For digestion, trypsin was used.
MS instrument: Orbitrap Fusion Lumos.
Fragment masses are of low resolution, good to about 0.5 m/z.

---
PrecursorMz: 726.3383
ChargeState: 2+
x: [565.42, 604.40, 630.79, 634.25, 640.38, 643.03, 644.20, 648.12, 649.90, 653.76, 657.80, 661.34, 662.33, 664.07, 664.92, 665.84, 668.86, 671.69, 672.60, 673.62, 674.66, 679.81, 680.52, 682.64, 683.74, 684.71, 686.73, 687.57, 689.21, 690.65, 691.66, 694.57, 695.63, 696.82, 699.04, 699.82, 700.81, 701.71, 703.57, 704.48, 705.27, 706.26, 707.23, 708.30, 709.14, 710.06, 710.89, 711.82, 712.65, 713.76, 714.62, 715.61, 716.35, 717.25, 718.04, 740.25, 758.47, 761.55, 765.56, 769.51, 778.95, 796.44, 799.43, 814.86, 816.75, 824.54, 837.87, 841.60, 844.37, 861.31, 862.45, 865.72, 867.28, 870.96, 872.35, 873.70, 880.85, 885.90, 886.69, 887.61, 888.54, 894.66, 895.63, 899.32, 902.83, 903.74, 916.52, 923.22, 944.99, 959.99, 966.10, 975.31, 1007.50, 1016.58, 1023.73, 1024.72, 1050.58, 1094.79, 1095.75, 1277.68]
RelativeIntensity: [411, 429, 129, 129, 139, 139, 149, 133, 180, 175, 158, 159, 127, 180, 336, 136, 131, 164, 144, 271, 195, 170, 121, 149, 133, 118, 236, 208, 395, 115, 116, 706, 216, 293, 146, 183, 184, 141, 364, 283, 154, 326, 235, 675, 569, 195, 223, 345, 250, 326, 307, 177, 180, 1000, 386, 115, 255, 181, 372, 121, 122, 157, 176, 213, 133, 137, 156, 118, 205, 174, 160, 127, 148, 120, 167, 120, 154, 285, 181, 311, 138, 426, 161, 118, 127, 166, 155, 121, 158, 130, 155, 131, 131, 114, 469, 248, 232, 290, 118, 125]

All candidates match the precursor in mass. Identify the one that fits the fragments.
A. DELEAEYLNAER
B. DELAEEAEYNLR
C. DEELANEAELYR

B: DELAEEAEYNLR. The counts of b and y ions that match are 7 for A, 13 for B and 6 for C.

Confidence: 0.99
Peaks accounted for:
565.42 y4
694.57 y5
765.56 y6
894.66 y7
1023.73 y8
1094.79 y9
604.40 y10(2+)
758.47 b7
887.61 b8
1050.58 b9
1277.68 b11
717.25 prec-18(2+)
695.63 y5+i
888.54 b8+i
895.63 y7+i
1024.72 y8+i
1095.75 y9+i